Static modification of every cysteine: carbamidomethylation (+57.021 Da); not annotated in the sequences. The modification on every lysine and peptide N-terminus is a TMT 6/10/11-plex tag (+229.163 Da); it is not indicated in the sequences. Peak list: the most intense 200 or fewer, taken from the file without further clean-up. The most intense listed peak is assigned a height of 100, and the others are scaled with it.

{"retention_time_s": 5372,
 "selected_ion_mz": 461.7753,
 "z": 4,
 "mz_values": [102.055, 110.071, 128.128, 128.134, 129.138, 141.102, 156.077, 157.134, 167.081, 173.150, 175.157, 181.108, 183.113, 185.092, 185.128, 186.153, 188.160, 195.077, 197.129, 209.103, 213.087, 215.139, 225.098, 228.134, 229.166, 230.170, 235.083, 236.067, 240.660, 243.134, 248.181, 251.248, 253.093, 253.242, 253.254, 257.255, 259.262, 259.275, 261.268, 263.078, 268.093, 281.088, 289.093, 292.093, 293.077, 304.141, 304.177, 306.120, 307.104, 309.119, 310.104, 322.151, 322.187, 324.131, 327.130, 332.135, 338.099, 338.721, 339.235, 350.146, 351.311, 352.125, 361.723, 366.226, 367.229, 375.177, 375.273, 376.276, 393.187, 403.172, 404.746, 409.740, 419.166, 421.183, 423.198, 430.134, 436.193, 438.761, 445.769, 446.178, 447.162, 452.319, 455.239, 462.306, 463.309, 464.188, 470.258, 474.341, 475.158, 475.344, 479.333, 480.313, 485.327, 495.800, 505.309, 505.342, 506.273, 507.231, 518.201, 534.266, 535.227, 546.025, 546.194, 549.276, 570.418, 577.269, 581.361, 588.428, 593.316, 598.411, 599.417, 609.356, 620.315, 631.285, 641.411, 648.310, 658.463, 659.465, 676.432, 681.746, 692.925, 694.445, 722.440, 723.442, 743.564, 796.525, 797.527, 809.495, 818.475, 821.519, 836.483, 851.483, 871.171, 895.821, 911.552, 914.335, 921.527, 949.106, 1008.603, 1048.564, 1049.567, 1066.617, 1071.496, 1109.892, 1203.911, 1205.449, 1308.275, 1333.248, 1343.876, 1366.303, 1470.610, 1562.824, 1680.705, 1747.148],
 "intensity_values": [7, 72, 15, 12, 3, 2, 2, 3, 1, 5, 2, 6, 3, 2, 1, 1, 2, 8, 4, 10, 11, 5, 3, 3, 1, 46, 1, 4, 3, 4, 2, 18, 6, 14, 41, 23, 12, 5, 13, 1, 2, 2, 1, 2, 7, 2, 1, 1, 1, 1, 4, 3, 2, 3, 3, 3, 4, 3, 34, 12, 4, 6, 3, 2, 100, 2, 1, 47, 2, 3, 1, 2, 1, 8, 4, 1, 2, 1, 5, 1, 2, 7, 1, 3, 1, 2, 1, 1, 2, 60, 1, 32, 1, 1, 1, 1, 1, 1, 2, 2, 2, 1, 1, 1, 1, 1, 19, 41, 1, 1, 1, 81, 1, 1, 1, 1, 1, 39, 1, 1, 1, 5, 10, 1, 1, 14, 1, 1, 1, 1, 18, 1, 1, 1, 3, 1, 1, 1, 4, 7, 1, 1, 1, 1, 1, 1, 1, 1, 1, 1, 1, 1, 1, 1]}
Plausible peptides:
1. HLEINPDHAIVK (prob. 99%)
PTMs: only the fixed ones | Calculated mass: 1843.0722 Da | Mass error: -0.0 ppm | Share of listed intensity explained: 73% | Backbone bonds with an ion: 11 of 11 | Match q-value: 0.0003 | Neutral mass: 1843.072 Da | Order not fixed by the main ion series: none
Peak assignments:
- imm. E, 102.055
- imm. H, 110.071
- reporter ion, 128.128
- reporter ion, 128.134
- reporter ion, 129.138
- AI-CO internal, 157.134
- HA-CO internal, 181.108
- PD-CO internal, 185.092
- AI internal, 185.128
- HA internal, 209.103
- PD internal, 213.087
- LE-CO internal, 215.139
- DH-CO internal, 225.098
- IN internal, 228.134
- intact tag, 230.170
- b(2)^2+, 240.660
- LE internal, 243.134
- DH internal, 253.093
- HAI internal, 322.187
- DHA internal, 324.131
- NPD internal, 327.130
- a(1), 339.235
- PDH internal, 350.146
- b(4)^2+, 361.723
- b(1), 367.229
- y(1), 376.276
- b(5)-H2O^2+, 409.740
- PDHA internal, 421.183
- a(2), 452.319
- NPDH internal, 464.188
- LEIN internal, 470.258
- y(2), 475.344
- b(2), 480.313
- y(7)-H2O^2+, 495.800
- PDHAI internal, 534.266
- y(3)-H2O, 570.418
- a(3), 581.361
- y(3), 588.428
- b(8)^2+, 593.316
- b(3), 609.356
- b(9)-NH3^2+, 620.315
- y(4), 659.465
- a(4), 694.445
- b(4), 722.440
- b(4) 13C, 723.442
- y(5), 796.525
- y(5) 13C, 797.527
- b(5)-H2O, 818.475
- b(5), 836.483
- y(6), 911.552
- y(7), 1008.603
- b(7), 1048.564
- b(7) 13C, 1049.567

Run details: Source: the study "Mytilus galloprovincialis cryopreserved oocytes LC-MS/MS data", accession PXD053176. Species sampled: Mytilus galloprovincialis. The sample: material: oocytes; multiplexed conditions: seawater control, DMSO 1.5 M, ethylene glycol 1.5 M, each cryoprotectant with flash freezing or monitored slow freezing; fraction: 4. Digestion was done with trypsin. Instrument | LTQ Orbitrap Elite.